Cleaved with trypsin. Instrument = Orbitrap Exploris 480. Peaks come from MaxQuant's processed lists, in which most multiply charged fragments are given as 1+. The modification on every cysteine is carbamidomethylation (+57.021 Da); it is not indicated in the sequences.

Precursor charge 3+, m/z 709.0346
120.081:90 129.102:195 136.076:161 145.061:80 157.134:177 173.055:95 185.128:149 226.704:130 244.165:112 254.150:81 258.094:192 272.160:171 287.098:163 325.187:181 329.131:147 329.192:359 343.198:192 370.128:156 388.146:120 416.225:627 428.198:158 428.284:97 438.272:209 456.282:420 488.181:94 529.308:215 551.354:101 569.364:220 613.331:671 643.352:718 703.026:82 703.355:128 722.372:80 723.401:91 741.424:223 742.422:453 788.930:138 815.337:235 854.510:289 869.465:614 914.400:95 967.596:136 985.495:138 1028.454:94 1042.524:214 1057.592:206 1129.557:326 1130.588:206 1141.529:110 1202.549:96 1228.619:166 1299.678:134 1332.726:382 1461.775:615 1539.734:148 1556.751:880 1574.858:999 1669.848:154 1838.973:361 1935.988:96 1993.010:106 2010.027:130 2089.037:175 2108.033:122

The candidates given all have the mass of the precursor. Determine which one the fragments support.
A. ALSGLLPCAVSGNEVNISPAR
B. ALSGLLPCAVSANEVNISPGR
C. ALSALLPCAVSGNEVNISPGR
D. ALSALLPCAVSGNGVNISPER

Best fit: C
Tally of matched b and y ions: 3 for A, 8 for B, 17 for C and 12 for D.

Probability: 0.90
Matched peaks: 1556.751 [y15+], 643.352 [y6+], 416.225 [y4+], 742.422 [y7+], 456.282 [b5+], 329.192 [y3+], 1129.557 [y11+], 569.364 [b6+], 529.308 [y5+], 1042.524 [y10+], 438.272 [b5-H2O+], 343.198 [b4+], 325.187 [b4-H2O+], 157.134 [a2+], 272.160 [b3+], 1228.619 [y12+], 428.198 [internal PCAV], 1669.848 [y16+], 185.128 [b2+], 1539.734 [y15-NH3+], 985.495 [y9+], 1299.678 [y13+], 703.355 [parent-NH3+++], 388.146 [internal SGNE], 244.165 [a3+], 551.354 [b6-H2O+], 428.284 [a5+], 703.026 [parent-H2O+++], 254.150 [b3-H2O+], 145.061 [internal SG]